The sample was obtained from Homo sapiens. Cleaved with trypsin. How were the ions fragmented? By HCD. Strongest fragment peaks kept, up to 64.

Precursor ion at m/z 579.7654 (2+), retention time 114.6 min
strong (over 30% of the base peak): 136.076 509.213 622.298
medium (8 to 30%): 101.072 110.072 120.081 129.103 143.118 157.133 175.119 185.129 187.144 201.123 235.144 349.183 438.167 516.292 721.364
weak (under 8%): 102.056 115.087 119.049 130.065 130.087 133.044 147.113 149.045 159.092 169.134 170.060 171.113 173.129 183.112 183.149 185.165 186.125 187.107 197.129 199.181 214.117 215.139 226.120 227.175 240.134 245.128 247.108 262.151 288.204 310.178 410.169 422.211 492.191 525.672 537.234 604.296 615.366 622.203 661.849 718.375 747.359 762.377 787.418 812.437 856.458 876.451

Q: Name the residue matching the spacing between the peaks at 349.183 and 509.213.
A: The gap comes to 160.030. The residue that fits is cysteine (C) with carbamidomethylation, residue mass 160.031.

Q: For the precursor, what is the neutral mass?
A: That works out to 1157.516 Da: (m/z − 1.00728) × 2.

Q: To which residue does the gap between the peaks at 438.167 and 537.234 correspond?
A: The spacing of 99.067 matches valine (V), whose residue mass is 99.068.

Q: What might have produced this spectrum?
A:
1. [Gln->pyro-Glu]-QYYVLC[Carbamidomethyl]SSR | 99%

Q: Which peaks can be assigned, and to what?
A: 101.072 is immonium Q; 133.044 is immonium C(cam); 136.076 is immonium Y; 175.119 is y1; 245.128 is y2-NH3; 247.108 is a2; 262.151 is y2; 349.183 is y3; 410.169 is a3; 438.167 is b3; 492.191 is y4-NH3; 509.213 is y4; 537.234 is b4; 622.298 is y5; 721.364 is y6

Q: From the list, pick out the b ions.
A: b3 and b4.

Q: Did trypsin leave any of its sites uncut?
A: No.